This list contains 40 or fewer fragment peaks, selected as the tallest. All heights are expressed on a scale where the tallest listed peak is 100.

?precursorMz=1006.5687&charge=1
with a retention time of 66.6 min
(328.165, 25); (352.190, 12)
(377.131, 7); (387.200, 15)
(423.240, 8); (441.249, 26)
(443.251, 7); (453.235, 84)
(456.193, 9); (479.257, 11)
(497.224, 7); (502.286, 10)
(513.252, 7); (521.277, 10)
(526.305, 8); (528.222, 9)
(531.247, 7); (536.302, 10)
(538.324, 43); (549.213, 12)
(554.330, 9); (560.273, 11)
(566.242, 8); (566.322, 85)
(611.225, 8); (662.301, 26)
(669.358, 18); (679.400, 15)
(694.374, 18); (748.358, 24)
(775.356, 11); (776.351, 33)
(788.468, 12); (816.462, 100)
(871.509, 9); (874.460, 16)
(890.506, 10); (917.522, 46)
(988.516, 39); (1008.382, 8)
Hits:
  (pyro)-QLIDIIHTA (confident)
Elemental formula: C46H75N11O14 | Calculated monoisotopic mass: 1005.5495 Da | Mass error: +11.8 ppm | Intensity explained: 58% | Cleavages seen: 6 of 8 | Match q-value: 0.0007 | Source protein: Testis-expressed protein 10 (TEX10, Q9NXF1) | Location: 572-580 | Protein's organism: Homo sapiens | Residues the ladder does not order: Q1-I3
Ion assignments: y(3) 328.17, y(4)-H2O 423.24, y(4) 441.25, b(4) 453.24, int. DIIH 479.26, a(5) 538.32, y(5) 554.33, b(5) 566.32, y(6) 669.36, b(6) 679.40, a(7) 788.47, b(7) 816.46, b(8) 917.52

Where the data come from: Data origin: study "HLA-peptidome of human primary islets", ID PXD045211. The biological material was derived from Homo sapiens. Conditions of this sample: material: pancreatic islets; clinical group: non-diabetic donor; treatment: none (untreated); extract: HLA class I-bound peptides (W6/32 immunoprecipitation). Keep in mind that nobody digested this sample with a protease before measuring it. Analysis was carried out on timsTOF SCP.